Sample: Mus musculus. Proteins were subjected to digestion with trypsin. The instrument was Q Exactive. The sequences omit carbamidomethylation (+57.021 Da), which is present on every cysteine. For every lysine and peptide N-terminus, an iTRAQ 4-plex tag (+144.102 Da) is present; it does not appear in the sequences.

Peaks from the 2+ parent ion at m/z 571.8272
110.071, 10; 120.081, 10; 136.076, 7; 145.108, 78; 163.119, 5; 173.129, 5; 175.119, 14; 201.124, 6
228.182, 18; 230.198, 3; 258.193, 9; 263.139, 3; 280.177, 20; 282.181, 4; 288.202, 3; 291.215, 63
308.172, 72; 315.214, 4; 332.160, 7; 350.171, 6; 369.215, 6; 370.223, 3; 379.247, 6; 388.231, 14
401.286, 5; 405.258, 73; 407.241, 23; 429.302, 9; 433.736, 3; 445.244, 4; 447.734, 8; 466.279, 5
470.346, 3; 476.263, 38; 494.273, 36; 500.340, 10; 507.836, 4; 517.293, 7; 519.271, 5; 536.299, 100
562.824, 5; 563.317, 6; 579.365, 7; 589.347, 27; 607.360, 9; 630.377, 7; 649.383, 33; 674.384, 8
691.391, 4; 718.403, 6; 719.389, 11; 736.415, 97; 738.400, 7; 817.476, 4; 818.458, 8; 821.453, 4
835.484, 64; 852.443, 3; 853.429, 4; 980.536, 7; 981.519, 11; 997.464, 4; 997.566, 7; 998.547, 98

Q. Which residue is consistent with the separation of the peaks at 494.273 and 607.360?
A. Observed 113.087, residue mass 113.084, matched to leucine or isoleucine (L/I).

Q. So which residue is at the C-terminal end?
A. That is lysine (K).

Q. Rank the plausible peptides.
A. YVSIMNK
Confidence in the match: near certain

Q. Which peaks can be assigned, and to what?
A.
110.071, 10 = ?; 120.081, 10 = ?; 136.076, 7 = imm. Y; 145.108, 78 = whole tag; 163.119, 5 = ?; 173.129, 5 = int SI-CO; 175.119, 14 = ?; 201.124, 6 = int SI
228.182, 18 = ?; 230.198, 3 = ?; 258.193, 9 = ?; 263.139, 3 = ?; 280.177, 20 = a1; 282.181, 4 = ?; 288.202, 3 = ?; 291.215, 63 = y1
308.172, 72 = b1; 315.214, 4 = ?; 332.160, 7 = ?; 350.171, 6 = ?; 369.215, 6 = ?; 370.223, 3 = ?; 379.247, 6 = a2; 388.231, 14 = y2-NH3
401.286, 5 = ?; 405.258, 73 = y2; 407.241, 23 = b2; 429.302, 9 = ?; 433.736, 3 = ?; 445.244, 4 = ?; 447.734, 8 = ?; 466.279, 5 = a3
470.346, 3 = ?; 476.263, 38 = b3-H2O; 494.273, 36 = b3; 500.340, 10 = ?; 507.836, 4 = ?; 517.293, 7 = ?; 519.271, 5 = y3-NH3; 536.299, 100 = y3
562.824, 5 = precursor-H2O^2; 563.317, 6 = precursor-NH3^2; 579.365, 7 = a4; 589.347, 27 = b4-H2O; 607.360, 9 = b4; 630.377, 7 = ?; 649.383, 33 = y4; 674.384, 8 = ?
691.391, 4 = ?; 718.403, 6 = y5-H2O; 719.389, 11 = y5-NH3; 736.415, 97 = y5; 738.400, 7 = b5; 817.476, 4 = y6-H2O; 818.458, 8 = y6-NH3; 821.453, 4 = ?
835.484, 64 = y6; 852.443, 3 = b6; 853.429, 4 = ?; 980.536, 7 = ?; 981.519, 11 = ?; 997.464, 4 = ?; 997.566, 7 = ?; 998.547, 98 = ?

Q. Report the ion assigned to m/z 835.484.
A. m/z 835.484 is assigned as y6, that is, the last 6 residues (VSIMNK), charge 1+.